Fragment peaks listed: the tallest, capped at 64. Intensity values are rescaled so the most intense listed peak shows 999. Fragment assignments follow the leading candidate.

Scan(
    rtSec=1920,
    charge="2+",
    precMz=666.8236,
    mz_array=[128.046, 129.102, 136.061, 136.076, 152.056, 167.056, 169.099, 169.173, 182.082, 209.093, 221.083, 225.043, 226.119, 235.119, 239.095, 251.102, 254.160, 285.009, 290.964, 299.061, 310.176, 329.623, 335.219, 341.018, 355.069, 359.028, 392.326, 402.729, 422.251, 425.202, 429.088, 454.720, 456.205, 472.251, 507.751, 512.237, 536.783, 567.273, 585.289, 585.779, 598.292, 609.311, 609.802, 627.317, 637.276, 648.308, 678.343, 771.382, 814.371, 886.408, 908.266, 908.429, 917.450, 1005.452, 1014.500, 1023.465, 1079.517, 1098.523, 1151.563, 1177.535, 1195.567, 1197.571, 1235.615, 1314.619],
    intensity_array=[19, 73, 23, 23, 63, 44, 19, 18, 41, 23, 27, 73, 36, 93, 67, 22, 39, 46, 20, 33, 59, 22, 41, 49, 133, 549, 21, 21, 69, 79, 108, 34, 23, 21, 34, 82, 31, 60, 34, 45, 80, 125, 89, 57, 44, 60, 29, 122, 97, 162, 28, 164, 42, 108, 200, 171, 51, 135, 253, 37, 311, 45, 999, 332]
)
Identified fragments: y10 1195.57 | b10 1151.56 | b9 1023.47 | b8 908.43 | y9 1098.52 | b9-H2O 1005.45 | b2 235.12 | b9 2+ 512.24 | y10 2+ 598.29 | y3 425.20 | b10-H2O 2+ 567.27 | y2 310.18 | y5 637.28 | y1 182.08 | b8 2+ 454.72 | b6-H2O 678.34 | immonium Y 136.08
Likeliest peptide: HPARFSPDDKY (prob. 0.99)
Modifications: none | Molecular formula: C60H85N17O18 | Calculated mass: 1331.6258 Da | Precursor error: +5.1 ppm | Bonds covered: 6 of 10 | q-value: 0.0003 | Taxon: Homo sapiens | Neutral mass: 1331.633 Da | Order taken from the database: A3-S6, P7-D8

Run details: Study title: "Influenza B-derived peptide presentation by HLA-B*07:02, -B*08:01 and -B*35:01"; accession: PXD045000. Species of origin: Homo sapiens. Recorded for this sample: strain: C1R.B*35:01; material: B-lymphoblastoid cells; genotype: transfected with HLA-B*35:01; treatment: uninfected; extract: HLA class I peptides immunopurified with W6/32 antibody; fraction: pool 1. The peptides under study were measured in the absence of a protease digestion step. Mass spectrometer: Q Exactive.